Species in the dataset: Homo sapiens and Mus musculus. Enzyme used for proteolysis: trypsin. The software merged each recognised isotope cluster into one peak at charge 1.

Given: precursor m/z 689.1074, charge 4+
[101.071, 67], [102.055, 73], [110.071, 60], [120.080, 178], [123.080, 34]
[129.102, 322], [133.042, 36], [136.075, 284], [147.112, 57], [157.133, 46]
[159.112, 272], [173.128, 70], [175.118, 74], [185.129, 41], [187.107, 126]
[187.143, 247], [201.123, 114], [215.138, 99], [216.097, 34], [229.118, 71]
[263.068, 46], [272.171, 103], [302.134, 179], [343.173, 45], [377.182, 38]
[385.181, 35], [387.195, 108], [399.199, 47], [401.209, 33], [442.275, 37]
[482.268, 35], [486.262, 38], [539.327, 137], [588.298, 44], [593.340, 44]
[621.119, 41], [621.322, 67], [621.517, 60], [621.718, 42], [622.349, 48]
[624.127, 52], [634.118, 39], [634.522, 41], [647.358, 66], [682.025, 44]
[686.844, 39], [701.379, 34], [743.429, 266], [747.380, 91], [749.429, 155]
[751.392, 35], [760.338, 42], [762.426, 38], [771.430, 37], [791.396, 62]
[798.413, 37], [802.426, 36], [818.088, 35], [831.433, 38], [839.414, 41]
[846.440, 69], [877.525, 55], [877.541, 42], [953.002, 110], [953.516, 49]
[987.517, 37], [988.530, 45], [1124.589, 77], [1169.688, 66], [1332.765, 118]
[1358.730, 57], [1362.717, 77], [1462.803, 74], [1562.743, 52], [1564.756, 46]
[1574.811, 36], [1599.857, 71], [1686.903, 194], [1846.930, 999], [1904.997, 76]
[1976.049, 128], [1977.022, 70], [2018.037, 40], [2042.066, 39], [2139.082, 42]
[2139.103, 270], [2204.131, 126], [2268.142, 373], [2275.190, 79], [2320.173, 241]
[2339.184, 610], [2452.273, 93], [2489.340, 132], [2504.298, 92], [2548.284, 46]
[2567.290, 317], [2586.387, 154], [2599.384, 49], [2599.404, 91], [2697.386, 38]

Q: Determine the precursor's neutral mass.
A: 2752.400 Da, obtained as 4 × (m/z − 1.00728).

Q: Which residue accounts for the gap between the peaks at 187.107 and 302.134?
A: The spacing of 115.027 matches aspartate (D), whose residue mass is 115.027.

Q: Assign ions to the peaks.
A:
102.055,immonium E
110.071,immonium H
136.075,immonium Y
159.112,a2
175.118,y1
187.107,b2
272.171,y2
302.134,b3
401.209,y3
486.262,b5
747.380,b22^3+
760.338,b7-H2O
818.088,y23^3+
953.002,y18^2+
987.517,y9
988.530,y19^2+
1124.589,y10
1904.997,y18
1976.049,y19
2139.103,y20
2268.142,y21
2275.190,y22-CH4SO
2339.184,y22
2452.273,y23
2567.290,y24

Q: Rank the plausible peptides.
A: SVDLAEYAPNLRGSGVHGGLM(ox)VLEPR (99%)

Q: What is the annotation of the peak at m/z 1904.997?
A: Peak at m/z 1904.997, assigned y18: the last 18 residues (PNLRGSGVHGGLMVLEPR), charge 1+.